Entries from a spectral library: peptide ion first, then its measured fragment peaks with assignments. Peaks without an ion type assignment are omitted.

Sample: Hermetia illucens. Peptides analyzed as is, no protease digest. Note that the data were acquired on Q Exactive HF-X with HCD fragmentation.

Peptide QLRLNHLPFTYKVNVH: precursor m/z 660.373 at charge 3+
762.438 | 1.000 b6; 156.077 | 0.869 y1; 381.722 | 0.845 b6²⁺; 625.379 | 0.651 b5; 875.523 | 0.588 b7;
847.529 | 0.549 a7; 1104.588 | 0.388 y9; 552.797 | 0.321 y9²⁺; 217.134 | 0.312 int PF-CO; 734.447 | 0.255 a6;
860.464 | 0.233 y7; 136.076 | 0.229 immonium Y; 245.129 | 0.207 int PF; 438.263 | 0.166 b7²⁺; 346.178 | 0.165 int PFT;
468.256 | 0.155 y4; 637.333 | 0.150 int PFTYK; 596.353 | 0.137 y5; 745.415 | 0.132 b6-NH3; 373.210 | 0.124 b6-NH3²⁺;
369.188 | 0.122 y3; 736.401 | 0.122 int PFTYKV; 759.410 | 0.119 y6; 255.145 | 0.107 y2; 1007.527 | 0.101 y8;
504.269 | 0.097 y8²⁺; 441.280 | 0.086 int KVNV; 1086.571 | 0.085 y9-H2O; 858.488 | 0.084 b7-NH3; 372.716 | 0.084 b6-H2O²⁺;
200.139 | 0.078 int LN-CO; 328.166 | 0.071 int PFT-H2O; 543.790 | 0.068 y9-H2O²⁺; 292.165 | 0.068 int YK; 744.421 | 0.058 b6-H2O;
843.432 | 0.058 y7-NH3; 756.435 | 0.056 b12²⁺; 509.240 | 0.053 int PFTY; 797.441 | 0.053 b13-NH3²⁺; 214.119 | 0.052 int VN;
228.135 | 0.051 int LN; 237.133 | 0.044 y2-H2O; 251.150 | 0.041 int HL; 429.755 | 0.041 b7-NH3²⁺; 451.233 | 0.040 y4-NH3;
544.277 | 0.039 y9-NH3²⁺; 313.190 | 0.038 b5²⁺; 398.252 | 0.037 b3; 186.123 | 0.035 int VN-CO; 226.118 | 0.034 y4-NH3²⁺
Confidence: high, 99%

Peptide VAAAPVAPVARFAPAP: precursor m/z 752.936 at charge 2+
1192.686 | 1.000 y12; 242.150 | 0.986 b3; 925.526 | 0.802 y9; 171.113 | 0.453 b2; 996.560 | 0.431 y10;
268.166 | 0.427 int APV; 116.071 | 0.313 y1; 169.098 | 0.299 y2-H2O; 313.187 | 0.215 b4; 120.081 | 0.197 immonium F;
285.192 | 0.166 a4; 339.204 | 0.155 int AAPV; 143.118 | 0.132 a2; 1095.631 | 0.132 y11; 284.161 | 0.120 y3;
410.240 | 0.099 b5; 214.118 | 0.095 int AAA; 509.308 | 0.083 b6; 1221.699 | 0.075 b13; 367.233 | 0.065 int VAPV;
240.134 | 0.064 int AAP; 1078.603 | 0.045 y11-NH3; 187.108 | 0.045 y2; 596.845 | 0.040 y12²⁺; 311.171 | 0.039 int AAAP;
214.155 | 0.037 a3
Confidence: high, 99%

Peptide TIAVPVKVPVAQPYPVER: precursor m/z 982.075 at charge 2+
1155.618 | 1.000 y10; 286.176 | 0.818 b3; 1578.905 | 0.804 y14; 215.139 | 0.335 b2; 325.224 | 0.312 int PVK;
424.292 | 0.281 int VPVK; 1254.686 | 0.213 y11; 396.225 | 0.191 int PVAQ; 136.076 | 0.187 immonium Y; 187.144 | 0.186 a2;
197.129 | 0.165 b2-H2O; 789.956 | 0.146 y14²⁺; 808.531 | 0.128 b8; 1382.774 | 0.113 y12; 760.398 | 0.107 y6;
385.245 | 0.097 b4; 268.165 | 0.096 b3-H2O; 357.249 | 0.090 a4; 226.118 | 0.075 int QP; 959.505 | 0.067 y8;
200.103 | 0.055 int AQ; 578.314 | 0.053 y10²⁺; 143.118 | 0.049 int AV-CO; 1481.849 | 0.049 y13; 691.894 | 0.046 y12²⁺;
175.119 | 0.043 y1; 875.009 | 0.043 y16²⁺; 500.283 | 0.041 y4; 691.456 | 0.039 b7-H2O; 839.490 | 0.038 y15²⁺;
709.463 | 0.034 b7; 171.113 | 0.032 int AV; 888.466 | 0.032 y7; 228.172 | 0.031 int VK; 261.124 | 0.030 int PY;
296.198 | 0.025 int VPV; 367.234 | 0.025 b4-H2O; 1138.582 | 0.024 y10-NH3; 973.560 | 0.023 precursor-NH3²⁺
Confidence: high, 99%